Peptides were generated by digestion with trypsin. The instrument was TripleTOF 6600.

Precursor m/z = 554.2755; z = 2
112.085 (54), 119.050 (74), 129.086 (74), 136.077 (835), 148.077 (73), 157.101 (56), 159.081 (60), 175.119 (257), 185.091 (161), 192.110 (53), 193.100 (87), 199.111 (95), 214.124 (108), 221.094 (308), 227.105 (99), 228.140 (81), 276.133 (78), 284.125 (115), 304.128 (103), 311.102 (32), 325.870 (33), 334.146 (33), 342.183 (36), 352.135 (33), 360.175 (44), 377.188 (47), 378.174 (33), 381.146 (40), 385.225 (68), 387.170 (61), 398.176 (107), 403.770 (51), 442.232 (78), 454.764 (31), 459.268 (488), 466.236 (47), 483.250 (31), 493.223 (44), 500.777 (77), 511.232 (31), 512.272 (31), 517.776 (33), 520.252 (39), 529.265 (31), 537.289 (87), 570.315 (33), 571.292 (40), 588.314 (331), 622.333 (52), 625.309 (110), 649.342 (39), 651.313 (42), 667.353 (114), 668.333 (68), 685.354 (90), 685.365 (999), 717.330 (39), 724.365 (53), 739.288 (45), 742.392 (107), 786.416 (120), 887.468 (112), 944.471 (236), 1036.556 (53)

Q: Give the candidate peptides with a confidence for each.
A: {"YGTTPEGNLR": "near certain, 99%"}

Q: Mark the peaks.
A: immonium Y = 136.077; y1 = 175.119; a2 = 193.100; internal-TP = 199.111; b2 = 221.094; internal-PE = 227.105; internal-PEG = 284.125; b3-H2O = 304.128; y3-NH3 = 385.225; y4 = 459.268; y5-NH3 = 571.292; y5 = 588.314; y6-H2O = 667.353; y6-NH3 = 668.333; y6 = 685.365; y7 = 786.416; y8 = 887.468; y9 = 944.471

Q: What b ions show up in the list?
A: b2.

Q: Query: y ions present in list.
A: y1, y4, y5, y6, y7, y8 and y9.

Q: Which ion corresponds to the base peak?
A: Peak at m/z 685.365, assigned y6: the last 6 residues (PEGNLR), charge 1+.

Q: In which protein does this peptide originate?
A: NAD-dependent aldehyde dehydrogenases (Cgl0051, Q8NU89), residues 133 to 142.